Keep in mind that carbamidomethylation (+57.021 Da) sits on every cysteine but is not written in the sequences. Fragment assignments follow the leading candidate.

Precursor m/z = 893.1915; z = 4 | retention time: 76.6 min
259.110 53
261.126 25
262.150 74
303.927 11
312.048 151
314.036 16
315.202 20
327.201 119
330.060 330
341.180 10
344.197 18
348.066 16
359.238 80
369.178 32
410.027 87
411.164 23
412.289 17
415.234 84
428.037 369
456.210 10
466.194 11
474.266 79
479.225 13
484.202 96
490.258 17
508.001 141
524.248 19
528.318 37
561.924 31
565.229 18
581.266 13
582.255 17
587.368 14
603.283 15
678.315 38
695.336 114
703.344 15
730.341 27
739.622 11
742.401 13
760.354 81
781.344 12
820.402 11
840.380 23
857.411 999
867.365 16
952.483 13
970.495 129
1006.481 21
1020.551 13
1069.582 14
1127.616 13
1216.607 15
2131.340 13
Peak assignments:
| m/z | ion |
|---|---|
| 344.197 | internal-PVF |
| 359.238 | y3 |
| 369.178 | internal-PDGV |
| 411.164 | b4-18 |
| 415.234 | internal-PVFA |
| 474.266 | y4 |
| 484.202 | internal-PDGVD |
| 524.248 | b5-18 |
| 528.318 | internal-PVFAI |
| 581.266 | b6-18 |
| 582.255 | b6-17 |
| 695.336 | b7-17 |
| 703.344 | y6 |
| 760.354 | y7 |
| 840.380 | y8-17 |
| 857.411 | y8 |
| 952.483 | y9-18 |
| 970.495 | y9 |
| 1069.582 | y10 |
Best hit: EANNLGIPVFAIVDTNSDPDGVDFVIPGNDDAIR
Estimated confidence: 0.60
Measured neutral mass: 3568.737 Da

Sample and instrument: Proteolytic enzyme: trypsin.